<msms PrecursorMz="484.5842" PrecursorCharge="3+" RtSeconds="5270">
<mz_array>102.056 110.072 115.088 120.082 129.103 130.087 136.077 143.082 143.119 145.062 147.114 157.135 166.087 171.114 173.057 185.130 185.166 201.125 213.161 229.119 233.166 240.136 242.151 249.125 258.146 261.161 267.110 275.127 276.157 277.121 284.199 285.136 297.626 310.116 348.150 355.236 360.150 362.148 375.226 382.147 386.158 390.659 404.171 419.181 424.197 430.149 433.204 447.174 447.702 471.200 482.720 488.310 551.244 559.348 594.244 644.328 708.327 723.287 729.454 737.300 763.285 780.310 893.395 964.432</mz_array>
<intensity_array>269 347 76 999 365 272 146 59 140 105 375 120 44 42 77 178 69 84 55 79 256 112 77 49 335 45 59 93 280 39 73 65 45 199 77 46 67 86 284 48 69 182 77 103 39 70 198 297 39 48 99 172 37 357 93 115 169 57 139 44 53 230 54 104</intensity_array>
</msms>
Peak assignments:
ion	m/z
y1	147.114
y2	276.157
y3	375.226
y4	488.310
y5	559.348
y7	729.454
b1	173.057
b2	310.116
b3	447.174
b4	594.244
b4 2+	297.626
b5	723.287
b5 2+	362.148
b6	780.310
b6 2+	390.659
b7	893.395
b8	964.432
b8 2+	482.720
y1-H2O	129.103
y1-NH3	130.087
y2-H2O	258.146
a1	145.062
a3	419.181
internal-GI-CO	143.119
internal-IA-CO	157.135
internal-GI	171.114
internal-IA	185.130
internal-LV-CO	185.166
internal-VE-CO	201.125
internal-LV	213.161
internal-VE	229.119
internal-GIA	242.151
internal-FE-CO	249.125
internal-HH	275.127
internal-FE	277.121
internal-ALV	284.199
internal-HF	285.136
internal-GIAL	355.236
internal-HFEG	471.200
immonium E	102.056
immonium H	110.072
immonium F	120.082
Ranking:
1) [Carbamyl]-EHHFEGIALVEK, 99%
Elemental formula: C65H98N18O20 | Error: +7.1 ppm | Matched intensity: 79% | Bond coverage: 11 of 11 | Observed mass: 1450.731 Da

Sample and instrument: Organism: Homo sapiens. Sample details: method: Q Exactive, LC-MS/MS. The proteins underwent trypsin digestion. How were the ions fragmented? By HCD.